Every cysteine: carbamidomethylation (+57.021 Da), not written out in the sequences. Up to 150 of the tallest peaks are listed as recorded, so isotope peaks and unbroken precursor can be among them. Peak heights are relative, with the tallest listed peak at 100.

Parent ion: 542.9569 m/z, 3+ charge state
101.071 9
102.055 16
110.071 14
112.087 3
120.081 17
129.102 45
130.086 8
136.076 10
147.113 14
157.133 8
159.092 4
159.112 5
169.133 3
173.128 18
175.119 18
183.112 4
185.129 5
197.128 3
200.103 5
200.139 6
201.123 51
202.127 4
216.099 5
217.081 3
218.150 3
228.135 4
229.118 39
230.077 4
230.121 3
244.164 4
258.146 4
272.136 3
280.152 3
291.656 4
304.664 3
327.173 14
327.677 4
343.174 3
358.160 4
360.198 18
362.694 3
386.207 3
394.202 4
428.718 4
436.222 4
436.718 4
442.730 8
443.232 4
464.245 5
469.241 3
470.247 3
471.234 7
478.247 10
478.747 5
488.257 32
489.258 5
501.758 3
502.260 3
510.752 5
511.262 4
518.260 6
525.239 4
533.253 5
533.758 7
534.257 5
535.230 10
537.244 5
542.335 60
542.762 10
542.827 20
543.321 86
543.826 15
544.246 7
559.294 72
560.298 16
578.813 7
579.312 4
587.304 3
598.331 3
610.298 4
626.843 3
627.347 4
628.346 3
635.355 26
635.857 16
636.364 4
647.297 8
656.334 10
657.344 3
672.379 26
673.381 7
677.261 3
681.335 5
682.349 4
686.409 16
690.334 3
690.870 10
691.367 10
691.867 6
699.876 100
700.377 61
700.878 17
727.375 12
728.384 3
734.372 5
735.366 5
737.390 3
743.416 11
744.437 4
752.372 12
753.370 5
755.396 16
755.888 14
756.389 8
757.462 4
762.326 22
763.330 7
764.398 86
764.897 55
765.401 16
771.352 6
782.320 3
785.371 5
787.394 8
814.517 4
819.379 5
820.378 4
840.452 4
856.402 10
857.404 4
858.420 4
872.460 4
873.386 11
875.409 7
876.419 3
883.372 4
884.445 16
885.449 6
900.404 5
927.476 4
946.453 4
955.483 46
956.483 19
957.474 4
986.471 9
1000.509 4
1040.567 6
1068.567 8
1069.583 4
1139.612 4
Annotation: 101.071: imm(Q); 102.055: imm(E); 112.087: imm(R-17); 157.133: AI-28 internal; 175.119: y1; 185.129: AI internal; 200.103: AQ internal; 201.123: a2; 202.127: a2 iso1; 229.118: b2; 230.121: b2 iso1; 272.136: y2-17; 280.152: y5(2+); 343.174: y3-17; 358.160: b3; 360.198: y3; 442.730: b7(2+); 443.232: b7(2+) iso1; 469.241: b8-18(2+); 470.247: y4-18; 471.234: y4-17; 478.247: b8(2+); 478.747: b8(2+) iso1; 488.257: y4; 489.258: y4 iso1; 559.294: y5; 560.298: y5 iso1; 578.813: y10(2+); 579.312: y10(2+) iso1; 626.843: y11-17(2+); 627.347: b5; 628.346: b5 iso1; 635.355: y11(2+); 635.857: y11(2+) iso1; 636.364: y11(2+) iso2; 672.379: y6; 673.381: y6 iso1; 690.870: y12-18(2+); 691.367: y12-17(2+); 691.867: y12-17(2+) iso1; 699.876: y12(2+); 700.377: y12(2+) iso1; 700.878: y12(2+) iso2; 737.390: b6-18; 743.416: y7; 755.888: y13-17(2+); 756.389: y13-17(2+) iso1; 764.398: y13(2+); 764.897: y13(2+) iso1; 765.401: y13(2+) iso2; 872.460: y8; 884.445: b7; 885.449: b7 iso1; 955.483: b8; 956.483: b8 iso1; 1000.509: y9; 1040.567: a9; 1068.567: b9; 1139.612: b10
Interpretation: VEELRQEAIAQANR (confident, 99%)
Mods: none
Theoretical neutral mass: 1625.8485 Da
Precursor error: +0.2 ppm
Intensity explained: 56%
Cleavages seen: 12 of 13
Neutral mass: 1625.849 Da
Another precursor seems to contribute: FGKNYAALDEDQQK, charge 3, m/z 542.93; its peaks: 147.113: y1; 518.260: y4; 610.298: b5; 647.297: y5; 681.335: b6; 752.372: b7; 762.326: y6; 875.409: y7; 946.453: y8

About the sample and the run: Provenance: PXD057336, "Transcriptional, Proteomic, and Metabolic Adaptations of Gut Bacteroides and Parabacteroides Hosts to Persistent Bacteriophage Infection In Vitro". Digestion of the proteins employed trypsin. Spectra from Orbitrap Exploris 480, fragmentation method HCD.